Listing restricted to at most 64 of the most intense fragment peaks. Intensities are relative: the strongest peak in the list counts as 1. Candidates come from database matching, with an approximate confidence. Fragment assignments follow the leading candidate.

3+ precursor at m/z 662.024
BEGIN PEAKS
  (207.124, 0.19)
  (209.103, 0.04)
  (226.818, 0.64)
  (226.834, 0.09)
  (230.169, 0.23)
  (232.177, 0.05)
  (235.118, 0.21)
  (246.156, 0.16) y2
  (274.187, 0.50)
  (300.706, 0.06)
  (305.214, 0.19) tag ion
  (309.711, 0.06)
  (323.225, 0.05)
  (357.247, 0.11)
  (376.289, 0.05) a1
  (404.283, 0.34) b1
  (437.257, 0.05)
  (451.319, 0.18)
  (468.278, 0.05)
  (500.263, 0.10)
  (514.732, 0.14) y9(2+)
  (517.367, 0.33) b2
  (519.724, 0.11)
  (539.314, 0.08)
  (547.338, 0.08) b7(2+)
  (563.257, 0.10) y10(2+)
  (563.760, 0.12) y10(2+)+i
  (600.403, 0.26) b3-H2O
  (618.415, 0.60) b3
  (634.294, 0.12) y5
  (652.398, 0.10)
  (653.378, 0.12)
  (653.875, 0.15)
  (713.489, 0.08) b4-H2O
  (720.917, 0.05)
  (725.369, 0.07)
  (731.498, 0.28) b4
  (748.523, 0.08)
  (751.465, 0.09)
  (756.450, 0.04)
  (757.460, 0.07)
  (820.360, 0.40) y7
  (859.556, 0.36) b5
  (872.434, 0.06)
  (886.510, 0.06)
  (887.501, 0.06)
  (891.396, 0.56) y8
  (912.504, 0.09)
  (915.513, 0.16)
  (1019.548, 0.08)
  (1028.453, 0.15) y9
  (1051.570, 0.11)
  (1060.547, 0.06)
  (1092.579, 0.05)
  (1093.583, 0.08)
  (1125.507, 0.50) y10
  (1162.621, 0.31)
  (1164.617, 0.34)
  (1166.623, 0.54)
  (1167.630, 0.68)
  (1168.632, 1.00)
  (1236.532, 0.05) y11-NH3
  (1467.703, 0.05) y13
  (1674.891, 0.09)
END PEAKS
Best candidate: (tmtpro)-VITLQPHAGEMQEAR, probability 99%
Calculated monoisotopic mass: 1983.0532 Da
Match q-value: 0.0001
Neutral mass: 1983.050 Da
Residues whose order the peaks leave open: G9-E10, M11-E13, A14-R15

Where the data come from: Protein cleavage by trypsin. The peptides were measured on Orbitrap Fusion Lumos.